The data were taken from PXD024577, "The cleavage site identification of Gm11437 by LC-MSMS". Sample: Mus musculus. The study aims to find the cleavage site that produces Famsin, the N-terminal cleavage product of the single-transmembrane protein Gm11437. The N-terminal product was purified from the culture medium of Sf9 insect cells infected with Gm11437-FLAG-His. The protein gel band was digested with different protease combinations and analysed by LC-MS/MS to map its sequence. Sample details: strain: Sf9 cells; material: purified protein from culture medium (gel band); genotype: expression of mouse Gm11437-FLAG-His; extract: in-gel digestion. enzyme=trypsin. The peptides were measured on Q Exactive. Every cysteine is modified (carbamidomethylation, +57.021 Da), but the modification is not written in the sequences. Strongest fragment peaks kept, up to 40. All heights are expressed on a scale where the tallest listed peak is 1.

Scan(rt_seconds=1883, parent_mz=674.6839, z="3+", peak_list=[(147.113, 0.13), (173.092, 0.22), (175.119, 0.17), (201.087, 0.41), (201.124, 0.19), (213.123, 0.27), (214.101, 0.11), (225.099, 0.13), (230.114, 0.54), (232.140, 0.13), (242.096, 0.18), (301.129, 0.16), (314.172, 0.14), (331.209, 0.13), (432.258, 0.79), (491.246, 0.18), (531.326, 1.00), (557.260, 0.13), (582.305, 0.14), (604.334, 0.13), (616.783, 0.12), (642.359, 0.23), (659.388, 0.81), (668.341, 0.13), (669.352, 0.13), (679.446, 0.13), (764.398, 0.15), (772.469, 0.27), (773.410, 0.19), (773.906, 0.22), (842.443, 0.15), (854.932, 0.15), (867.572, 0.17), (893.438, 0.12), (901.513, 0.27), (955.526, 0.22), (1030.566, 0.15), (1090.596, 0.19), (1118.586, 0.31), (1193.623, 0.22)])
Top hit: EALYHSKYEELQVTVGR (99%)
Mods: none
Chemical formula: C90H140N24O29
Mass error: +4.0 ppm
Explained intensity: 65%
Stretches of unproven order: E1-A2, H5-K7
Fragment ions:
* 175.119 = y1
* 232.140 = y2
* 331.209 = y3
* 432.258 = y4
* 531.326 = y5
* 659.388 = y6
* 772.469 = y7
* 901.513 = y8
* 1030.566 = y9
* 1193.623 = y10
* 773.410 = y13²⁺
* 854.932 = y14²⁺
* 201.087 = b2
* 314.172 = b3
* 642.359 = y6-NH3
* 764.398 = y13-H2O²⁺
* 616.783 = b10-H2O²⁺
* 173.092 = a2
* 201.124 = int(VT)
* 225.099 = int(HS)
* 301.129 = int(YH)
* 773.906 = y13²⁺+i